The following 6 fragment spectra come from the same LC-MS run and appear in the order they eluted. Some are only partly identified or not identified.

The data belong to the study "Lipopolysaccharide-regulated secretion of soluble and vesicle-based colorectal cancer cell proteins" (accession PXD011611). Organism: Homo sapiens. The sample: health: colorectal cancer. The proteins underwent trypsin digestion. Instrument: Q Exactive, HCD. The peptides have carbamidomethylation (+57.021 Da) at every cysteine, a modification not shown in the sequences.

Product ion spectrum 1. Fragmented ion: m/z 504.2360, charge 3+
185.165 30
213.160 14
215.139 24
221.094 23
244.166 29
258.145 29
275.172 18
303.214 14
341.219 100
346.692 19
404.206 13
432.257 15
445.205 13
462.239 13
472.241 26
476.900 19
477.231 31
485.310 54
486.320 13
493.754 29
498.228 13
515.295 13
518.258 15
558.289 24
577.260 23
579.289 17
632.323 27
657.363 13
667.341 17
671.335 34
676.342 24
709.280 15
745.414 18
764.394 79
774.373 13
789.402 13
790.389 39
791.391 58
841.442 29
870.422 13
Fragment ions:
303.214: y2
432.257: y3
579.289: y4
346.692: y5 2+
404.206: y6 2+
518.258: y8 2+
515.295: y4-CH4SO
498.228: parent-H2O 3+
Possible identities:
1) QAEM[+15.9949]LDDLM[+15.9949]EKR: 99%
Theoretical neutral mass: 1509.6803 Da
Protein's organism: Homo sapiens
Precursor neutral mass: 1509.686 Da

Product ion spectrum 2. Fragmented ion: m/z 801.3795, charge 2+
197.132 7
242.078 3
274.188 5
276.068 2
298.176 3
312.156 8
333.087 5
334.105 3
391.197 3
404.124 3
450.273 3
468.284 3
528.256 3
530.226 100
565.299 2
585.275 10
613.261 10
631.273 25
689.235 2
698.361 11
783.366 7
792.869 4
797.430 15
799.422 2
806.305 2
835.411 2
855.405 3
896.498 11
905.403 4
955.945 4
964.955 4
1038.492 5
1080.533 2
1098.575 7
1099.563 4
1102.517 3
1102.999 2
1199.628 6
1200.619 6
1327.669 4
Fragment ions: -
Possible identities: unknown
Precursor neutral mass: 1600.744 Da

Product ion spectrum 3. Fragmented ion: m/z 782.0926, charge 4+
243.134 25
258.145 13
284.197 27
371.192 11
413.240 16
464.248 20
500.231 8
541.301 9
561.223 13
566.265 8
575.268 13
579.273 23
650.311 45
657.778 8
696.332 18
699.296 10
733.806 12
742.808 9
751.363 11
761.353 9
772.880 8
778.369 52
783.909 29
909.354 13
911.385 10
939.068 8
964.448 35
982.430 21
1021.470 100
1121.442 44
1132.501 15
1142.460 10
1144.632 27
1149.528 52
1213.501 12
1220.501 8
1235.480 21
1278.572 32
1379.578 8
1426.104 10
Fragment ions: -
Possible identities: none found
Precursor neutral mass: 3124.341 Da

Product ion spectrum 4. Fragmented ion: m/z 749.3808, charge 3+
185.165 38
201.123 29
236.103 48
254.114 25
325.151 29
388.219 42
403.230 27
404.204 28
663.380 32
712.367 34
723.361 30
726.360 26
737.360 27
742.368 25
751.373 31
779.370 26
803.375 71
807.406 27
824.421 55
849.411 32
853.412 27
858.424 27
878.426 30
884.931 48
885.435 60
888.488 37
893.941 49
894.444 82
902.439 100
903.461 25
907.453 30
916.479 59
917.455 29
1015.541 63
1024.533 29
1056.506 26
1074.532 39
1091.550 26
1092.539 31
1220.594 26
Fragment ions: -
Possible identities: no reliable match
Precursor neutral mass: 2245.121 Da

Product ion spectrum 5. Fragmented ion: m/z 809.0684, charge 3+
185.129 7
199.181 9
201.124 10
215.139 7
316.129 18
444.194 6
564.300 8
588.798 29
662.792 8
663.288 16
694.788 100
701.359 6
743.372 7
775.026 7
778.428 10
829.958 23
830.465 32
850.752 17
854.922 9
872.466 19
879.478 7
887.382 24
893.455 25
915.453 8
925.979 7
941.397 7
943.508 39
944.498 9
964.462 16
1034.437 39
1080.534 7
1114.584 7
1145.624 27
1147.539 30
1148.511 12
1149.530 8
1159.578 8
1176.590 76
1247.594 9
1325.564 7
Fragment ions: -
Possible identities: no peptide assigned
Precursor neutral mass: 2424.183 Da

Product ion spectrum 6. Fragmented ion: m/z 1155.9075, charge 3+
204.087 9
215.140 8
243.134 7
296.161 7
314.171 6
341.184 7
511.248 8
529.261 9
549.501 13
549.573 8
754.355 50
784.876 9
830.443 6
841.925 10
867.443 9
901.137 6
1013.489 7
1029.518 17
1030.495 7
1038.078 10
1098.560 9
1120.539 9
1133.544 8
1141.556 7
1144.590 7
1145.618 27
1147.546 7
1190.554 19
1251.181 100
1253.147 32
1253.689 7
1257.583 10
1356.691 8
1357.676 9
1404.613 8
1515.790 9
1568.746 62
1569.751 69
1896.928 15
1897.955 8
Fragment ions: -
Possible identities: none found
Precursor neutral mass: 3464.701 Da